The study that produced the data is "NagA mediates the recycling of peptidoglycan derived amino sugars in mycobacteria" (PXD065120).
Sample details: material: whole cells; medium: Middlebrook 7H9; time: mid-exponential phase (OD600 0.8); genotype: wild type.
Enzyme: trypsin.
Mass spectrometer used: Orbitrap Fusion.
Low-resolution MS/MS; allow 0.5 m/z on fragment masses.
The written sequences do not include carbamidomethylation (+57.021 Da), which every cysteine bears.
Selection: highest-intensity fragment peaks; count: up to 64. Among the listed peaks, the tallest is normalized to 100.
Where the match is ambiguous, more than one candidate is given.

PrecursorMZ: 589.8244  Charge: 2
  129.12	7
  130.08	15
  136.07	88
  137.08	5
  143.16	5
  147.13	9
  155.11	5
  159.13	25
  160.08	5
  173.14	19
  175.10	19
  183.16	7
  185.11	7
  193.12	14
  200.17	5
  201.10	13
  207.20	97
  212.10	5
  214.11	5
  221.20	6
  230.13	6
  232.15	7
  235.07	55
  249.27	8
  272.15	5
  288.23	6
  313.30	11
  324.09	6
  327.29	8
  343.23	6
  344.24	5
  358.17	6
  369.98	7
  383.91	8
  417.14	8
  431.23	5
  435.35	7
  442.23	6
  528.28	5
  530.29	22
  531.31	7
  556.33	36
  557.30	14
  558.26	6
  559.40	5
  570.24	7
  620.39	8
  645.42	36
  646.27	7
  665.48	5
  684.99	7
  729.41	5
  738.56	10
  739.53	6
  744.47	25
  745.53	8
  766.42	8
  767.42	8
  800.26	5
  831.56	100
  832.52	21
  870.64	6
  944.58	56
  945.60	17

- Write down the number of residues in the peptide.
  10 amino acid residues.

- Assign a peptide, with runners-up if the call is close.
  AYLSVDEIIR
Probability: 99%

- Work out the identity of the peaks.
  831.56 → y7
207.20 → a2
136.07 → Imm-Y
944.58 → y8
235.07 → b2
645.42 → y5
744.47 → y6
530.29 → y4
832.52 → y7 M+1
175.10 → y1
945.60 → y8 M+1
745.53 → y6 M+1
646.27 → y5 M+1
435.35 → b4
531.31 → y4 M+1
288.23 → y2

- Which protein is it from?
  Pyruvate carboxylase (pca, I7FNQ9), residues 74 to 83 (not unique: other genes encoding it, 1).

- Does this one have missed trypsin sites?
  It has none.